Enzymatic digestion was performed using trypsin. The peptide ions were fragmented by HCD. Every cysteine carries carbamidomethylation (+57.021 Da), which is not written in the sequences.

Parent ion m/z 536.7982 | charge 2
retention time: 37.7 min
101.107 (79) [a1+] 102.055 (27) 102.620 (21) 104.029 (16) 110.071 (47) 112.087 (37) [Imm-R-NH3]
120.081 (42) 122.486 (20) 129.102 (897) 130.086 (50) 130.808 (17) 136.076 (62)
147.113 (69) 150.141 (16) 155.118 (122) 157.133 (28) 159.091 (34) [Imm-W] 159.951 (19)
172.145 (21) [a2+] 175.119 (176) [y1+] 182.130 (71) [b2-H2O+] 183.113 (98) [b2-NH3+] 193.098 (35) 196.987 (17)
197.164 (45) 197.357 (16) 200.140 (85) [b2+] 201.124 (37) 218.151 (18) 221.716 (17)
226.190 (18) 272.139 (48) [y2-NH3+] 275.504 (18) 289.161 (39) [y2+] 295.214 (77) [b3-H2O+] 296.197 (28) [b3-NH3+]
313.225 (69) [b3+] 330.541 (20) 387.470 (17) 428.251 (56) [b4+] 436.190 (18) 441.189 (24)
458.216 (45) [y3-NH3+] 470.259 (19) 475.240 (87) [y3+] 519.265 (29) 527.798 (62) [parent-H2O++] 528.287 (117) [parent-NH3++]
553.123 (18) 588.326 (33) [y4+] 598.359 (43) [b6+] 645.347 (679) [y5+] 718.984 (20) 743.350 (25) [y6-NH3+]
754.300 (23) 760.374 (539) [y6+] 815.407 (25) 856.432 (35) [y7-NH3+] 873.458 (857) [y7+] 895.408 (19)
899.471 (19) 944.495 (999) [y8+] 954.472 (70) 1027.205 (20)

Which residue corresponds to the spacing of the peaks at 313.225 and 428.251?
Between the peaks lies a gap of 115.026, matching aspartate (D), for which the residue mass is 115.027.

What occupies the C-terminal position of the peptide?
That is arginine (R).

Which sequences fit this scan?
KALDGLWNR
Estimated confidence: confident